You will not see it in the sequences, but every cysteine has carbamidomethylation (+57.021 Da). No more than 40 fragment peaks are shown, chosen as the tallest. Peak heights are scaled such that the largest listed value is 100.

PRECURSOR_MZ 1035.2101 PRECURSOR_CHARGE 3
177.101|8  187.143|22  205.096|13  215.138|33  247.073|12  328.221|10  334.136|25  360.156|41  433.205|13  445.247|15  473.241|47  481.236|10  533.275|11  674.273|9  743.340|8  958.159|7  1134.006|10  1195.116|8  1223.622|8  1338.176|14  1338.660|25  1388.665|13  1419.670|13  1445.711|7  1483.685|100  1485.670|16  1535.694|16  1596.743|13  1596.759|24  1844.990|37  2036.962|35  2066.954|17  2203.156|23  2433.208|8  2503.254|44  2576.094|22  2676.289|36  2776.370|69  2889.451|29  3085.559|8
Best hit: TLLTGDGGGESTGLPLTQGKDAYELEVLLR
ID confidence: 60%
Neutral mass: 3102.608 Da
Identified fragments:
187.14,a2
215.14,b2
328.22,b3
1195.12,y22++
1223.62,y23++
1338.18,y26++
1338.66,b15-H2O
1388.67,y27++
1844.99,y16
2203.16,y20
2503.25,y24
2776.37,y27
2889.45,y28

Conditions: Species listed for the study: Homo sapiens and Mus musculus. The peptides result from digestion with trypsin. Processing: isotope clusters collapsed and converted to charge 1; other peaks left as measured.